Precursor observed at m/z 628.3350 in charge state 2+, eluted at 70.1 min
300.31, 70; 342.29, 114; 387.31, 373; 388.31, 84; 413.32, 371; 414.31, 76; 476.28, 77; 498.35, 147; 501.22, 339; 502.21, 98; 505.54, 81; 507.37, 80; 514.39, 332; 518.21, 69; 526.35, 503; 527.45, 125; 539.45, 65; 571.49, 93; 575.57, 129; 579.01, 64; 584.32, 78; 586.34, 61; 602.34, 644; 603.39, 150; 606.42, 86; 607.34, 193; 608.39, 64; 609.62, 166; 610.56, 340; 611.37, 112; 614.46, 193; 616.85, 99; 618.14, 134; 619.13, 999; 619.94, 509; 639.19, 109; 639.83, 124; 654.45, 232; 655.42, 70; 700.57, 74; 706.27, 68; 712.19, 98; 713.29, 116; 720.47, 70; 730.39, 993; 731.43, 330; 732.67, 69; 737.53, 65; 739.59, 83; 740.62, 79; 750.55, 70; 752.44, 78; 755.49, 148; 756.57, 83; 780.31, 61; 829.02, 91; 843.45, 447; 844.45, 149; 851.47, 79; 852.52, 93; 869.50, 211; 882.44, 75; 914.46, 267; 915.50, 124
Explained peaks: 342.29 (b3) | 387.31 (y3) | 388.31 (y3 13C) | 413.32 (b4) | 414.31 (b4 13C) | 498.35 (a5) | 501.22 (y4) | 502.21 (y4 13C) | 514.39 (y9²⁺) | 526.35 (b5) | 527.45 (b5 13C) | 584.32 (y5-H2O) | 602.34 (y5) | 603.39 (y5 13C) | 619.13 (p-H2O²⁺) | 654.45 (b6) | 655.42 (b6 13C) | 730.39 (y6) | 731.43 (y6 13C) | 737.53 (b7-H2O) | 755.49 (b7) | 756.57 (b7 13C) | 843.45 (y7) | 844.45 (y7 13C) | 851.47 (b8-H2O) | 852.52 (b8-NH3) | 869.50 (b8) | 914.46 (y8) | 915.50 (y8 13C)
Potential peptides:
1. LDIAIQTNPDR (99%)
Modifications: none; Chemical formula: C53H90N16O19; Precursor error: -1.1 ppm; Explained intensity: 66%; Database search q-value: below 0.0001; Neutral mass: 1254.655 Da; Stretches of unproven order: L1-D2, P9-R11

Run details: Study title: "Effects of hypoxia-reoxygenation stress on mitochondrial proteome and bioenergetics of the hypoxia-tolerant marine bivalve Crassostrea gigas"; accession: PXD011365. The sample originates from Magallana gigas. The study asks how hypoxia-reoxygenation stress changes mitochondrial function and the mitochondrial proteome and phosphoproteome of the hypoxia-tolerant Pacific oyster. Gill mitochondria from oysters exposed to normoxia (control), 24 h hypoxia, or hypoxia followed by 1 h reoxygenation were analysed. Total mitochondrial proteome (n=3 per condition) and phosphoprotein-enriched fractions (n=5 per condition) were measured. The peptides come from proteins digested with trypsin. Fragmented using CID. The fragment scans are low resolution (about ±0.5 m/z).